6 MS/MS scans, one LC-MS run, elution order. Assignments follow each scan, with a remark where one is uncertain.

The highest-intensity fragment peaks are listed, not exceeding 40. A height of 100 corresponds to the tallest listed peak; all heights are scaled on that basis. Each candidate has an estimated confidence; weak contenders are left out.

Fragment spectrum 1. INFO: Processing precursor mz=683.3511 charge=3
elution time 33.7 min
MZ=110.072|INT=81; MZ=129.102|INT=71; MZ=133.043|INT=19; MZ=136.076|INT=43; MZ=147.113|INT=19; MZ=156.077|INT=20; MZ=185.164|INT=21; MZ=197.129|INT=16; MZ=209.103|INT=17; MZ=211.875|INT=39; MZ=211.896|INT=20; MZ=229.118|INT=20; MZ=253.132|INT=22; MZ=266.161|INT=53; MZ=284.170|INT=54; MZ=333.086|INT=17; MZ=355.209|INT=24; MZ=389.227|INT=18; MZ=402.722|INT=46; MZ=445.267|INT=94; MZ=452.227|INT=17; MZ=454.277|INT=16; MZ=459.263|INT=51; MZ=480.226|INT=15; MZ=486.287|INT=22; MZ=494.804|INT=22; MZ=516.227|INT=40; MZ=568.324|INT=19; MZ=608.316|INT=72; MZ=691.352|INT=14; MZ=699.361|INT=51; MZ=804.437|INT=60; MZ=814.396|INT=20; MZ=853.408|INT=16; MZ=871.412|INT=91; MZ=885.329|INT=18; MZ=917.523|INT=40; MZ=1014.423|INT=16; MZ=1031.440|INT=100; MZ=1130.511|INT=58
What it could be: {"LDNHKPVIVC(cam)GDMNVAHK at M+1": "fairly high, 90%"}
Mods: carbamidomethylation on C10; Molecular formula: C87H143N27O26S2; Order not fixed by the main ion series: L1-D2, N3-H4, P6-V7
Assigned peaks: 147.113: y1; 284.170: y2; 355.209: y3; 454.277: y4; 568.324: y5; 699.361: y6; 814.396: y7; 871.412: y8; 1031.440: y9; 516.227: y9++; 1130.511: y10; 229.118: b2; 480.226: b4; 608.316: b5; 804.437: b7; 402.722: b7++; 917.523: b8; 459.263: b8++; 129.102: y1-H2O; 266.161: y2-H2O; 853.408: y8-H2O; 1014.423: y9-NH3; 452.227: a4; 197.129: PV internal; 209.103: AH internal; 333.086: C(cam)GD internal; 110.072: imm. H; 133.043: imm. C(cam)

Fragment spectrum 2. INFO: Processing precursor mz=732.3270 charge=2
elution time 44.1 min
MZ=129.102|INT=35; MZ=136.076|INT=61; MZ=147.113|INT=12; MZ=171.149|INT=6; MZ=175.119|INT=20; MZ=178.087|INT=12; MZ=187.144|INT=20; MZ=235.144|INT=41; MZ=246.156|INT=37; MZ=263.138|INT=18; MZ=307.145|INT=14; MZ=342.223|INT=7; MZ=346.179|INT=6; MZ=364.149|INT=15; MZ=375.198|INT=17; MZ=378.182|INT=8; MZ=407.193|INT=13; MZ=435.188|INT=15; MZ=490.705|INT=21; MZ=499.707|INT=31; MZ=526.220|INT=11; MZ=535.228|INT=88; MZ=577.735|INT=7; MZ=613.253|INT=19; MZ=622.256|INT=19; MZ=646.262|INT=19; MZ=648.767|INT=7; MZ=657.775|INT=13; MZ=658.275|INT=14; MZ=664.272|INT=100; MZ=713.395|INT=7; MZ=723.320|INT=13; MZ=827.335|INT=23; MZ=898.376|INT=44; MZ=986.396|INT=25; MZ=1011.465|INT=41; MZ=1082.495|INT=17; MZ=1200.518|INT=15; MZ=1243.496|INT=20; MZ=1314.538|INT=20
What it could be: {"YVTLGNYEDTC(cam)K at M+1": "medium, 65%", "something else": "very low, 35%"}
Assigned peaks: 147.113: y1; 307.145: y2; 986.396: y8; 1200.518: y10; 263.138: b2; 129.102: y1-H2O; 346.179: b3-H2O; 235.144: a2; 723.320: p-NH3++; 136.076: imm. Y

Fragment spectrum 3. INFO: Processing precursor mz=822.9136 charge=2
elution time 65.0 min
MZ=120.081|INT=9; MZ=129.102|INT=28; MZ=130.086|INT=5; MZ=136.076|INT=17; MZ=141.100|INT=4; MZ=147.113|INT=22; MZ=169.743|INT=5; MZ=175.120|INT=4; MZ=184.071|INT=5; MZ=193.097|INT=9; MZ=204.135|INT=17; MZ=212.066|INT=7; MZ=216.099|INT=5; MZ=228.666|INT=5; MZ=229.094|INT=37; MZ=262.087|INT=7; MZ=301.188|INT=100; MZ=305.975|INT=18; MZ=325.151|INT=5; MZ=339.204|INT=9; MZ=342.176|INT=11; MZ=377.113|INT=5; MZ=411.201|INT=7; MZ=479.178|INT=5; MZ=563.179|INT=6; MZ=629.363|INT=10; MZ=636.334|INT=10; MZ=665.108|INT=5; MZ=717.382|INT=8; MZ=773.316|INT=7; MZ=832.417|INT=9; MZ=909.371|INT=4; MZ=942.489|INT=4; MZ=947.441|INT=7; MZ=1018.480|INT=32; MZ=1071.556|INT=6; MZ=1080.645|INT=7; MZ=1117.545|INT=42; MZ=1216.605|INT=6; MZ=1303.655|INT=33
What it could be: {"NNISVVADDLAQETR": "high, 99%"}
Mods: none; Molecular formula: C67H113N21O27; Order not fixed by the main ion series: L10-T14
Assigned peaks: 175.120: y1; 717.382: y6; 832.417: y7; 947.441: y8; 1018.480: y9; 1117.545: y10; 1216.605: y11; 1303.655: y12; 229.094: b2; 342.176: b3; 212.066: b2-NH3; 325.151: b3-NH3; 411.201: b4-H2O

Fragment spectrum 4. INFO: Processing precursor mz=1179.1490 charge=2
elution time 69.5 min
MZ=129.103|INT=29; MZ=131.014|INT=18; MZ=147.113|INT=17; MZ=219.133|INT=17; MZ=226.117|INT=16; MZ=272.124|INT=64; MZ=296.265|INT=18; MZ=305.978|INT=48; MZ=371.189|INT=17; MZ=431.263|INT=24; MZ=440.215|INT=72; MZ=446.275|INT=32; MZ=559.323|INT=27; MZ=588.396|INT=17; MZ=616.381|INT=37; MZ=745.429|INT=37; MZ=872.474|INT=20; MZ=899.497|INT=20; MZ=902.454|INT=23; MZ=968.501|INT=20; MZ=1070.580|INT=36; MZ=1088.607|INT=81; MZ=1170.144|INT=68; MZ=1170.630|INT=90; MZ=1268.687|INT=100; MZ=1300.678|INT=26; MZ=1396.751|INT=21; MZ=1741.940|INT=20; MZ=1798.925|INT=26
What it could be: {"KGFIGIETNKPDAIEAIQNVAK at M+1": "fairly high, 90%"}
Mods: none; Molecular formula: C105H174N28O33; Order not fixed by the main ion series: K1-I4, G5-I6, T8-K10, P11-D12, A13-I14, E15-I17, N19-A21
Assigned peaks: 147.113: y1; 431.263: y4; 559.323: y5; 872.474: y8; 1268.687: y12; 446.275: b4; 616.381: b6; 745.429: b7; 1088.607: b10; 1300.678: b12; 899.497: b17++; 129.103: y1-H2O; 1070.580: b10-H2O; 1170.144: p-NH3++

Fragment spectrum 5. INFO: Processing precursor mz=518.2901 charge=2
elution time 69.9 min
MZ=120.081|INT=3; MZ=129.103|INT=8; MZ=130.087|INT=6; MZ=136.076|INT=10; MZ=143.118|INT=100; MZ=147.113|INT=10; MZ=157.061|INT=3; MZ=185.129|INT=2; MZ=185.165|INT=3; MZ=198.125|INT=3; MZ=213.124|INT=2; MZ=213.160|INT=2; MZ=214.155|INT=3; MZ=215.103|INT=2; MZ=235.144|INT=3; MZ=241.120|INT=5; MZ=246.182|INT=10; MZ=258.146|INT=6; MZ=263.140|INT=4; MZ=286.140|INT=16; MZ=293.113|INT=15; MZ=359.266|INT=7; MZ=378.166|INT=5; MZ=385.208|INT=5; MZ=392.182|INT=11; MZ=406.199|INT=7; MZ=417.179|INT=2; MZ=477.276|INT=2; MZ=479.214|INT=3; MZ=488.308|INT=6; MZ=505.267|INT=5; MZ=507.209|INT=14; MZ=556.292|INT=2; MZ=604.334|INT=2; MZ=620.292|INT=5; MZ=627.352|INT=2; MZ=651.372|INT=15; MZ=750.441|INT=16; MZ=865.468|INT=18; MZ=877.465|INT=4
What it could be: {"(cam)-LDVYEIVK": "fairly high, 85%", "something else": "very low, 15%"}
Mods: carbamidomethylation on the N-terminus; Molecular formula: C48H78N10O15; Order not fixed by the main ion series: none
Assigned peaks: 147.113: y1; 246.182: y2; 359.266: y3; 488.308: y4; 651.372: y5; 750.441: y6; 865.468: y7; 286.140: b2; 385.208: b3; 129.103: y1-H2O; 130.087: y1-NH3; 143.118: a1; 258.146: a2; 185.165: IV-CO internal; 213.160: IV internal; 215.103: DV internal; 235.144: VY-CO internal; 263.140: VY internal; 293.113: YE internal; 378.166: DVY internal; 392.182: VYE internal; 406.199: YEI internal; 505.267: VYEI internal; 507.209: DVYE internal; 136.076: imm. Y

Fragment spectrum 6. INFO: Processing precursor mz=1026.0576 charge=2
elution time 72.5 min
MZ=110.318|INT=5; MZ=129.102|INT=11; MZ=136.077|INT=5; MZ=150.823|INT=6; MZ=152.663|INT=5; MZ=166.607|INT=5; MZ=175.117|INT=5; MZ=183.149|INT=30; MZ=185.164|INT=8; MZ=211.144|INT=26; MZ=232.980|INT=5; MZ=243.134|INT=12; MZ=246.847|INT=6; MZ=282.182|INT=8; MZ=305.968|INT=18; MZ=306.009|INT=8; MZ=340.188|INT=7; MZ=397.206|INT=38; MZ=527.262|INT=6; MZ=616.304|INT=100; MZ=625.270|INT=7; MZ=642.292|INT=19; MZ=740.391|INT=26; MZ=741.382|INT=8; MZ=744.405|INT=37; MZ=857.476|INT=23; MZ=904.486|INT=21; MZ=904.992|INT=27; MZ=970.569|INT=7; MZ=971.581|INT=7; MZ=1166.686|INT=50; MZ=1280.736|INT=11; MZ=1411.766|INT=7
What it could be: {"IEPIADMNPVLLKPSGNNK at M+1": "high, 99%"}
Mods: none; Molecular formula: C90H152N24O28S; Order not fixed by the main ion series: I1-E2, I4-D6, P9-V10, P14-K19
Assigned peaks: 616.304: y6; 744.405: y7; 857.476: y8; 970.569: y9; 1166.686: y11; 1280.736: y12; 1411.766: y13; 904.486: y17++; 243.134: b2; 340.188: b3; 129.102: y1-H2O; 183.149: PI-CO internal; 211.144: PI internal; 282.182: PIA internal; 397.206: PIAD internal; 642.292: PIADMN internal; 904.992: y17++ 13C

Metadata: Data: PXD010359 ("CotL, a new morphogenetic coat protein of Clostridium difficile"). The sample was obtained from Clostridioides difficile 630. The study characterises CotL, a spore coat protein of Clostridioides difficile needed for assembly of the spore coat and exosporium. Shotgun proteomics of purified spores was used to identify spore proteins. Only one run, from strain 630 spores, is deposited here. Experimental condition: strain: 630; material: spores; extract: total spore proteins, urea 8 M. Proteolysis was carried out with trypsin. MS2 spectra: HCD, acquired on Q Exactive HF.